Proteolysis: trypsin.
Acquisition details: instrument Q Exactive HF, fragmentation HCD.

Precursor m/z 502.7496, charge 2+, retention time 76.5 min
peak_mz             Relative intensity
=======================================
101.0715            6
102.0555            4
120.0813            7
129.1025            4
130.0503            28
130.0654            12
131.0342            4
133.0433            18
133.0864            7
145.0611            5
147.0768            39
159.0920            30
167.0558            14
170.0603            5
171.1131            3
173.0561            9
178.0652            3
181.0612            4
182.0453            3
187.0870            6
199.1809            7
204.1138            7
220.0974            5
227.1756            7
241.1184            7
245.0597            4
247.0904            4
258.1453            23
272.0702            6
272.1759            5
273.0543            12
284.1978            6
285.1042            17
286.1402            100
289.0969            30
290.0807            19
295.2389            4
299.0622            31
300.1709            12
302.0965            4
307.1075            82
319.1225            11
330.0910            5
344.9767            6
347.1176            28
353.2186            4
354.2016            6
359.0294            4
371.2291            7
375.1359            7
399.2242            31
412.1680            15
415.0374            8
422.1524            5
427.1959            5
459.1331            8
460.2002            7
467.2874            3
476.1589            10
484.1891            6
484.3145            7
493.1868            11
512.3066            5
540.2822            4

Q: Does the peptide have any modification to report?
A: Yes, it bears carbamidomethylation on C7.

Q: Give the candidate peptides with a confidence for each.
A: DGLLLWC[Carbamidomethyl]Q - 99%

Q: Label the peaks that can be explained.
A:
* 101.0715 = Q immonium
* 130.0503 = y(1)-NH3
* 133.0433 = C(cam) immonium
* 145.0611 = a(2)
* 147.0768 = y(1)
* 159.0920 = W immonium
* 171.1131 = internal GL
* 173.0561 = b(2)
* 199.1809 = internal LL-CO
* 227.1756 = internal LL
* 258.1453 = a(3)
* 272.1759 = internal LW-CO
* 284.1978 = internal GLL
* 286.1402 = b(3)
* 289.0969 = y(2)-H2O
* 290.0807 = y(2)-NH3
* 300.1709 = internal LW
* 307.1075 = y(2)
* 319.1225 = internal WC[Carbamidomethyl]-CO
* 347.1176 = internal WC[Carbamidomethyl]
* 371.2291 = a(4)
* 399.2242 = b(4)
* 460.2002 = internal LWC[Carbamidomethyl]
* 476.1589 = y(3)-NH3
* 484.3145 = a(5)
* 493.1868 = y(3)
* 512.3066 = b(5)

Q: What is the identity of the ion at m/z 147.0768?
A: The identity of the m/z 147.0768 peak is y(1): the last residue (Q), charge 1+.

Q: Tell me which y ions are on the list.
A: y1, y2 and y3.

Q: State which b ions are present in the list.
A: b2, b3, b4 and b5.

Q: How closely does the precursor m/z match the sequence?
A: The theoretical value, m/z 502.7471, yields a relative error of +4.9 ppm.